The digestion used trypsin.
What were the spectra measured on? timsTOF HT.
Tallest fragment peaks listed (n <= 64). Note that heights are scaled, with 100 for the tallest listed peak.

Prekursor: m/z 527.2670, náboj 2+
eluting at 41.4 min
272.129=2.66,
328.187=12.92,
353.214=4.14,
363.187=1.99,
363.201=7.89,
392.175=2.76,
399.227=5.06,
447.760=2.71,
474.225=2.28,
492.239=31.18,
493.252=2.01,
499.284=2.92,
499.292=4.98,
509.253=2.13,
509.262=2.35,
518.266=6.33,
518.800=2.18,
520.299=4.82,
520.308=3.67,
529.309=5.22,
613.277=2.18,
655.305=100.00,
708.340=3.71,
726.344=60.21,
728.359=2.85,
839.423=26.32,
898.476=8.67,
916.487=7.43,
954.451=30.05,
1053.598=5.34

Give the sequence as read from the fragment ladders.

The precursor at m/z 527.2670, charge 2+, has a neutral mass of 1052.519 Da.

y-ion ladder, read starting at the C-terminus, from H2O plus a proton (19.018):
y(n) 363.201: +344.183 = a gap of unknown composition
y(n) 492.239: +129.038 = E
y(n) 655.305: +163.066 = Y
y(n) 726.344: +71.039 = A
y(n) 839.423: +113.079 = L/I
y(n) 954.451: +115.028 = D
From the last y ion to the intact peptide (MH+): 99.08 = V

b series, read from the N-terminus, beginning at a proton (1.007):
b(n) 328.187: +327.180 = a gap of unknown composition
b(n) 399.227: +71.040 = A

These singly charged ions give only part of the sequence: VDLAYE[344.183 Da]. Read L as L or I.

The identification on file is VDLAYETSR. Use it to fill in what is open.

TSR accounts for the 344.183 gap (calc. 344.181).
Peptide mass: 1052.514 Da (calculated).

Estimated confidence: almost certain, 99%
Peak annotations: 328.187 [b3], 363.201 [y3], 399.227 [b4], 474.225 [y4-H2O], 492.239 [y4], 518.266 [precursor-H2O++], 655.305 [y5], 708.340 [y6-H2O], 726.344 [y6], 839.423 [y7], 954.451 [y8]